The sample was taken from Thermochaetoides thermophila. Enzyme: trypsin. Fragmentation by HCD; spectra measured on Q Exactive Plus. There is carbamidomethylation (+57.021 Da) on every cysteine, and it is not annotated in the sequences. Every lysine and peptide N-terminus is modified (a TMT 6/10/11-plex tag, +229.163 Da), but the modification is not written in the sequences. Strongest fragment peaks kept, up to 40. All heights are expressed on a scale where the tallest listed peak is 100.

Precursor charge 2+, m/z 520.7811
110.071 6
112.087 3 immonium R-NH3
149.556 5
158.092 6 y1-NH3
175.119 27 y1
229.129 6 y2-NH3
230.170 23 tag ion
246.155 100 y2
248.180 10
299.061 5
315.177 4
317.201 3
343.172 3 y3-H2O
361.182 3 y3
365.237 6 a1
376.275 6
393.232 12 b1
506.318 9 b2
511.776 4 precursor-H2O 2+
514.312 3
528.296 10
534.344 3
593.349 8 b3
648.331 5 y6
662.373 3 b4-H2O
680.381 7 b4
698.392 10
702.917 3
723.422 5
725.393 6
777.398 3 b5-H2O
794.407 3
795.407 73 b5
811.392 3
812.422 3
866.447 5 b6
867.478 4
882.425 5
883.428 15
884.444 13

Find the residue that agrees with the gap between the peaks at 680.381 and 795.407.
The peaks are 115.026 apart, matching asparagine (N) with deamidation with residue mass 115.027.

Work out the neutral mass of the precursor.
1039.548 Da, found by subtracting 1.00728 from the m/z and multiplying the difference by 2.

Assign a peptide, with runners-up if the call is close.
YLSSN[Deamidated]AR
P(correct): 0.99

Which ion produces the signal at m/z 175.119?
At m/z 175.119 the ion is y1, which denotes the last residue (R), charge 1+.

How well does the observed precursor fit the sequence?
By calculation the m/z is 520.7823, which means an error of -2.4 ppm.